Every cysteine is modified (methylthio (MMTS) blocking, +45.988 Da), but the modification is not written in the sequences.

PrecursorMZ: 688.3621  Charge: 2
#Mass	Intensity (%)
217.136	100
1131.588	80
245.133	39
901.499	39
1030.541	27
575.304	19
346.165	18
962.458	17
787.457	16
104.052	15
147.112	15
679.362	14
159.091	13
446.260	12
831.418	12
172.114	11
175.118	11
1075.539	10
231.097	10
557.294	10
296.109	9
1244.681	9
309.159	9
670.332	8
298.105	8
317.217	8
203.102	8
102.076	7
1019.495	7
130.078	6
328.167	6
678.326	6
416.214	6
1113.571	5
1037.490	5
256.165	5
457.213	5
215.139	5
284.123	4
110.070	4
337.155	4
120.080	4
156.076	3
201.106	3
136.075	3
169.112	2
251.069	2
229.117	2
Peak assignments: 147.112 (y1) | 317.217 (y3) | 446.260 (y4) | 575.304 (y5) | 787.457 (y7) | 901.499 (y8) | 1030.541 (y9) | 1131.588 (y10) | 1244.681 (y11) | 245.133 (b2) | 557.294 (y5-H2O) | 1113.571 (y10-H2O) | 328.167 (b3-H2O) | 457.213 (b4-H2O) | 217.136 (a2) | 679.362 (prec-H2O²⁺) | 203.102 (int TE-CO) | 215.139 (int LT) | 231.097 (int TE) | 104.052 (Imm-M)
Proposed peptides:
* MLTENVIEEAVK	99%
Formula: C59H102N14O21S
Theoretical neutral mass: 1374.7065 Da
Mass error: +2.3 ppm
Intensity explained: 69%
Measured neutral mass: 1374.710 Da
Order taken from the database: V6-I7, A10-V11

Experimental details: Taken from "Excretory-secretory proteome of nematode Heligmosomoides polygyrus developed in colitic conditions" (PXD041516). Sample species: Heligmosomoides polygyrus bakeri. The sample: material: excretory-secretory products; time: L4 stage (6 days post infection). The protease here was trypsin. Run on LTQ Orbitrap Elite.